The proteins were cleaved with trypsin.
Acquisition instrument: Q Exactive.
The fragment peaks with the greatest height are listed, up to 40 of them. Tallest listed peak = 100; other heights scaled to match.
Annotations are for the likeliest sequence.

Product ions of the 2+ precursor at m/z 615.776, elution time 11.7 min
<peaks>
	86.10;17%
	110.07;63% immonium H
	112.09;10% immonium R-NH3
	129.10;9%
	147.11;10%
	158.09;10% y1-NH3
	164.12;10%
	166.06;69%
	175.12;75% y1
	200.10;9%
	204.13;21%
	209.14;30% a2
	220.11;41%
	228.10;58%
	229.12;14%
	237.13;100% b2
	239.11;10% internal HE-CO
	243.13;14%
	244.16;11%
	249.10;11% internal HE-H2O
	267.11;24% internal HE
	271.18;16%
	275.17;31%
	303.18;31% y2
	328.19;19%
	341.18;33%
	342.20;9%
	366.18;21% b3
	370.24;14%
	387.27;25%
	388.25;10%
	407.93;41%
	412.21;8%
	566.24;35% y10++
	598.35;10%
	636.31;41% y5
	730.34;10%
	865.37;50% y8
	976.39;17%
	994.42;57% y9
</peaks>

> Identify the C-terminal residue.
It is arginine (R).

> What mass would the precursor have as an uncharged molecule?
1229.537 Da, found by subtracting 1.00728 from the m/z and multiplying the difference by 2.

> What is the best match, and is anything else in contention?
VHEGGDGFEQR
Probability correct: 99%
Other possibilities: none in contention

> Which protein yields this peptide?
Uncharacterized protein (NITMOv2_4145, A0A0K2GIT5), residues 148 to 158.